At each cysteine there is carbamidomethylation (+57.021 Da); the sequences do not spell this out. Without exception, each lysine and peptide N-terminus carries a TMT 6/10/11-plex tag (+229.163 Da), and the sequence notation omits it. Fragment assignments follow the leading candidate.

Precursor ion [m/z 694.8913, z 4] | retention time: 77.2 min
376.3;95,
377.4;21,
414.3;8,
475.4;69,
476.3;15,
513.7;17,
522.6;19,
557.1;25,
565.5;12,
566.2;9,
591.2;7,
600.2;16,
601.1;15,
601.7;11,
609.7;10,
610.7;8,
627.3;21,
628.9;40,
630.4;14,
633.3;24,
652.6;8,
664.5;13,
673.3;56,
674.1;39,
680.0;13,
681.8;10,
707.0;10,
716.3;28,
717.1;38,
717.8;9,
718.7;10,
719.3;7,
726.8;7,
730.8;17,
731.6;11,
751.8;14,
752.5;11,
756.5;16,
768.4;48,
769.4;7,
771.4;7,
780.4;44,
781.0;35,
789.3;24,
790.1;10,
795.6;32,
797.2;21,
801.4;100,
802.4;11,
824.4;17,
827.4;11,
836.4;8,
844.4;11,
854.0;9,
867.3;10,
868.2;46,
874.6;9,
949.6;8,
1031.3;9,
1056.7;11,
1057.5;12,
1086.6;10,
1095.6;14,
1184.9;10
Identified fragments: 376.3 [y_1 +K], 475.4 [y_2 +V], 780.4 [y_12 2+], 824.4 [y_13 2+ +S], 627.3 [b_4], 827.4 [b_6 +AE], 673.3 [b_12 2+], 836.4 [b_15 2+ +PID], 771.4 [y_12-H2O 2+], 628.9 [b_11-H2O 2+], 664.5 [b_12-H2O 2+], 377.4 [y_1 isotope], 476.3 [y_2 isotope]
Best match: QLGVAESESSGAPIDLLYELVK - 0.90
Molecular formula: C119[13C]8H208N26[15N]2O40; Calculated monoisotopic mass: 2775.5312 Da; Precursor error: +1.8 ppm; Share of listed intensity explained: 32%; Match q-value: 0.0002; Source protein: Protein Wiz (WIZ, O95785); Position in protein: 895-916; Order taken from the database: Q1-V4, A5-E6, S7-S9, G11-A12, P13-D15, L16-L20

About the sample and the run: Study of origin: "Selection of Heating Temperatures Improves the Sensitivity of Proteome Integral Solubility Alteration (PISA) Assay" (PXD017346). The biological source of the sample is Homo sapiens. Proteins were digested with trypsin. Precursors were fragmented using CID; instrument: Orbitrap Fusion. Fragment masses are of low resolution, good to about 0.5 m/z.